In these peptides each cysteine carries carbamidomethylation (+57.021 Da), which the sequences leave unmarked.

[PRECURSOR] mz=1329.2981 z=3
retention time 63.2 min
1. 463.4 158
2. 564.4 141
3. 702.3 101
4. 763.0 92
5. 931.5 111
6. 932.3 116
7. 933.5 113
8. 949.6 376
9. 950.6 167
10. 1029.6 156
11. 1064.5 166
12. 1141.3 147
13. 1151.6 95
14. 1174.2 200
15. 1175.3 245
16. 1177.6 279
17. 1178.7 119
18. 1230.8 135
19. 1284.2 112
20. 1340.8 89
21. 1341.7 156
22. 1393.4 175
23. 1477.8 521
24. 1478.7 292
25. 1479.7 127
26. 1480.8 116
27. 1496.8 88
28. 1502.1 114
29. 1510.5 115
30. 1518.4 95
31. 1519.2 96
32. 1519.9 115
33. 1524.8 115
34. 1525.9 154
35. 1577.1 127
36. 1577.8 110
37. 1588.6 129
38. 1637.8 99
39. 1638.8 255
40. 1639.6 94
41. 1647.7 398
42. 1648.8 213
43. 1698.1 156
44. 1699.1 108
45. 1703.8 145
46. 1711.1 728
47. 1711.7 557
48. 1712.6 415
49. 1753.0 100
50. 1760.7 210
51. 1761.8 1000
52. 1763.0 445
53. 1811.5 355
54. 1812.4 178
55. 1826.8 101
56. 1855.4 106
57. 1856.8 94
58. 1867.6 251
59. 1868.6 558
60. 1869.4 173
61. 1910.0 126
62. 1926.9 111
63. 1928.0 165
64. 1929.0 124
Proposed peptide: HLIVTPSGCGEQN[+0.9840]MIGMTPTVIAVHYLDETEQWEK picked at isotope +1
Confidence in the match: 70%
Runners-up: HLIVTPSGCGEQ[+0.9840]NMIGMTPTVIAVHYLDETEQWEK picked at isotope +1 - 15%
Species: Homo sapiens
Explained peaks for the first candidate:
1761.8	y(31)^2
1711.1	y(30)^2
1477.8	y(11)
1647.7	y(13)
949.6	y(7)
1811.5	y(32)^2
1478.7	y(11) isotope
1177.6	y(9)
1638.8	b(15)
1175.3	y(31)^3 or b(32)^3
1648.8	y(13) isotope
1174.2	y(20)^2
950.6	y(7) isotope
1064.5	y(8)
1928.0	b(18)
463.4	b(4)
1029.6	y(17)^2
1525.9	b(14)
1141.3	y(30)^3
564.4	b(5)
1230.8	y(21)^2
1910.0	b(18)-H2O
1929.0	b(18) isotope
1178.7	y(9) isotope
931.5	y(7)-H2O
1855.4	b(33)^2
1826.8	b(17)
1753.0	y(31)-H2O^2
1519.2	b(28)^2
1151.6	b(11)
1639.6	b(15) isotope
1340.8	y(10)

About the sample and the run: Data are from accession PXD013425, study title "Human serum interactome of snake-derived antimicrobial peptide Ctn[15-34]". Sample organism: Homo sapiens. The digesting enzyme was trypsin. Instrument and fragmentation method: LTQ Orbitrap Velos, CID. Fragments were measured at unit resolution, so match them within 0.5 m/z.